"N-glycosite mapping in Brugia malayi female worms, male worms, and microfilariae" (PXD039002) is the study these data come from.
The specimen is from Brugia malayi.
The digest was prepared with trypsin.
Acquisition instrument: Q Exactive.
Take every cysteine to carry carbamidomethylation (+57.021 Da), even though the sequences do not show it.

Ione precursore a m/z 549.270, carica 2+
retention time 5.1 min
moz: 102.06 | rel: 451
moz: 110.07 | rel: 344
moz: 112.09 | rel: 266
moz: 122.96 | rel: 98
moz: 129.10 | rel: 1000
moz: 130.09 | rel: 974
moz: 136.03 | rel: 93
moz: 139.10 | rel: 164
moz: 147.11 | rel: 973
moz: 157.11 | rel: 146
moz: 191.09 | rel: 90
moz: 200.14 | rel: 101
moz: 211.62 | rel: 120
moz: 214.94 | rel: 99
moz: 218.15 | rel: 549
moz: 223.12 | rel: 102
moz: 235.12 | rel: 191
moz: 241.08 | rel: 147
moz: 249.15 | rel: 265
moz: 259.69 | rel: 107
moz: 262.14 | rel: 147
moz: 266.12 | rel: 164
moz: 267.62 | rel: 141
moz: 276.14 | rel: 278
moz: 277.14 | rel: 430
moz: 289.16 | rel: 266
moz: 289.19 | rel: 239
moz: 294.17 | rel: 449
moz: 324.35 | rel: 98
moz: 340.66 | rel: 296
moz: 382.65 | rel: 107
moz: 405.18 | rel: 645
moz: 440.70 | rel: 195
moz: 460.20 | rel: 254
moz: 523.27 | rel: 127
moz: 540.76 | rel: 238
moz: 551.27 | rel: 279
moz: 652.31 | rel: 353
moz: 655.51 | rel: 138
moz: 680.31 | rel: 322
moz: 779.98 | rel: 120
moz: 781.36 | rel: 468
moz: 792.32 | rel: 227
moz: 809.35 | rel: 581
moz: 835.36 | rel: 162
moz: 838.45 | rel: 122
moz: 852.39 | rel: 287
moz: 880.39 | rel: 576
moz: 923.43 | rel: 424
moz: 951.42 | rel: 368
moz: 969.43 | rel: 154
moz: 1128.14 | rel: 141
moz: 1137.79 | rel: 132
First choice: RHQEEEAAK
Match confidence: confident, 99%
PTMs: none
Explained intensity: 77%
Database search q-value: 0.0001
Measured neutral mass: 1096.525 Da
Order taken from the database: R1-H2, Q3-E4
Peak annotations: 102.06 (immonium E), 110.07 (immonium H), 112.09 (immonium R-NH3), 129.10 (y1-H2O), 130.09 (y1-NH3), 147.11 (y1), 200.14 (y2-H2O), 218.15 (y2), 266.12 (internal HQ), 267.62 (b4-NH3++), 276.14 (b4++), 277.14 (b2-NH3), 289.19 (y3), 294.17 (b2), 340.66 (b5++), 405.18 (b6++), 440.70 (b7++), 523.27 (a4), 540.76 (prec-NH3++), 551.27 (b4), 652.31 (a5), 680.31 (b5), 781.36 (a6), 792.32 (b6-NH3), 809.35 (b6), 852.39 (a7), 880.39 (b7), 923.43 (a8), 951.42 (b8)